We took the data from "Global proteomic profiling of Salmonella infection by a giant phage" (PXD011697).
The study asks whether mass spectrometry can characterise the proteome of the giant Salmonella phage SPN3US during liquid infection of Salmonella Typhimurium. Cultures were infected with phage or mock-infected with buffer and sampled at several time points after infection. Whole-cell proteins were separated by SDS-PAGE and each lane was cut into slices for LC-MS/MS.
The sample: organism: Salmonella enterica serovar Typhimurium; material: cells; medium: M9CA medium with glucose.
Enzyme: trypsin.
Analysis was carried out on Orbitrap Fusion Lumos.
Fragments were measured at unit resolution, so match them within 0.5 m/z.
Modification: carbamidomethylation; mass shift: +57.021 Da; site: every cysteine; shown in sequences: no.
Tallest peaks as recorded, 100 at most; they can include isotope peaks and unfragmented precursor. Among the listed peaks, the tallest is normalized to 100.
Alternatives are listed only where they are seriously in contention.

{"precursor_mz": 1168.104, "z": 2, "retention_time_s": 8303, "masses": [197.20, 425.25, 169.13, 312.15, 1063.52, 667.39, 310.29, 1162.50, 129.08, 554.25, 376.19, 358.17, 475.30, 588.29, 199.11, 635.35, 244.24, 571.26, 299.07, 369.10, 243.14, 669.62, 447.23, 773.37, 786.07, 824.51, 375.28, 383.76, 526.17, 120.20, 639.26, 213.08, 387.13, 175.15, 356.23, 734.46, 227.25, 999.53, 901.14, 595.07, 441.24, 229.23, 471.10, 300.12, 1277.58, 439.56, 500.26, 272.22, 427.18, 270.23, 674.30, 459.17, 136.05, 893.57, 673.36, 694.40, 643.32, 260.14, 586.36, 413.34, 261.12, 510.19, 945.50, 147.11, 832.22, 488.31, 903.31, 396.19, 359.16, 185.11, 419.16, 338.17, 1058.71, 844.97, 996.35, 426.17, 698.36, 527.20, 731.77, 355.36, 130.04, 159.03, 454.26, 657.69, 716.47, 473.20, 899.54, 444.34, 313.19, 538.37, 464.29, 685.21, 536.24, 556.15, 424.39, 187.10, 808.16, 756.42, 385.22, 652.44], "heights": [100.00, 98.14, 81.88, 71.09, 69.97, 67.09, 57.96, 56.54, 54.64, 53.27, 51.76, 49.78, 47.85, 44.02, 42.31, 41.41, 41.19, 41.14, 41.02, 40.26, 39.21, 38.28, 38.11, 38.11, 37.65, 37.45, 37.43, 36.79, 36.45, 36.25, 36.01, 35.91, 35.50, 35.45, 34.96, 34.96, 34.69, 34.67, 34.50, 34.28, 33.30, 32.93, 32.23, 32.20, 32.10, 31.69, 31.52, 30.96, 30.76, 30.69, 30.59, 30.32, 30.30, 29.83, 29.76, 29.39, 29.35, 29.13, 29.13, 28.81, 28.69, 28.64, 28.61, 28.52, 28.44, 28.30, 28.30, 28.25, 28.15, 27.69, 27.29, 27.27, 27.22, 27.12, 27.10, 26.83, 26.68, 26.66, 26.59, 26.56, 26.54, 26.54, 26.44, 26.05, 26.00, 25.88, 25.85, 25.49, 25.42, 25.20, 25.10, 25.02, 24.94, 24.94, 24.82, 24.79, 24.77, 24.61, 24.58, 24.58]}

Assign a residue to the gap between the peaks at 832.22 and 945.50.
The distance between the peaks is 113.28, which fits the residue mass of leucine or isoleucine (L/I), 113.08.

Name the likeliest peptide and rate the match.
YDPVIDELLDVTDLVM(ox)LDLK (0.99)

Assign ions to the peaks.
1063.52 (y9), 1162.50 (y10), 129.08 (y1-H2O), 376.19 (b3), 358.17 (b3-H2O), 475.30 (b4), 588.29 (b5), 635.35 (y5), 375.28 (y3), 734.46 (y6), 1277.58 (y11), 260.14 (y2), 945.50 (b8), 147.11 (y1), 832.22 (b7), 488.31 (y4), 716.47 (y6-H2O)